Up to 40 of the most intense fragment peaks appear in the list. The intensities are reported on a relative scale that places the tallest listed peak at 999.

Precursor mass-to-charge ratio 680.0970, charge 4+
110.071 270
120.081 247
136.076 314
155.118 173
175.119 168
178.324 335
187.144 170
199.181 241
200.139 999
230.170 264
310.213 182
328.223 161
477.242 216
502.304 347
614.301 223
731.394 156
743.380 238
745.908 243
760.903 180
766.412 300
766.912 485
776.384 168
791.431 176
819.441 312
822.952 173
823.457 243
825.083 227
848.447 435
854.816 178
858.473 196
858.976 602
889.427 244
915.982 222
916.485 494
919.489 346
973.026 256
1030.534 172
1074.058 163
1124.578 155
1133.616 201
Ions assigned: 175.12 = y1+ +R, 477.24 = y4+ +SQS, 614.30 = y5+ +H, 889.43 = y7+ +FQ, 766.41 = y11++, 822.95 = y12++ +I, 858.47 = y13++ +A, 915.98 = y14++ +D, 200.14 = a2+, 110.07 = imm H, 120.08 = imm F, 230.17 = cleaved tag, 766.91 = y11++ 13C, 823.46 = y12++ 13C
Candidate: NIQDTSDLDAIAK[TMT6plex]DVFQHSQSR (very likely, 90%)
Modified residues: a TMT 6/10/11-plex tag on K13
Molecular formula: C112[13C]4H186N33[15N]O41
Calculated mass: 2716.3619 Da
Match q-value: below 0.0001
Species: Homo sapiens
Neutral mass: 2716.359 Da
Order not shown by the fragments: N1-L8, A12-V15, F16-Q17, S19-S21

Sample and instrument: The sample is from Homo sapiens. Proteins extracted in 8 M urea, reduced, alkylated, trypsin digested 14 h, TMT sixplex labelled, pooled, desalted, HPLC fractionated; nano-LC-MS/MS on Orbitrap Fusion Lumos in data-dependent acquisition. Experimental condition: material: cultured cells. Peptides were generated by digestion with trypsin. Setup: Orbitrap Fusion Lumos, HCD.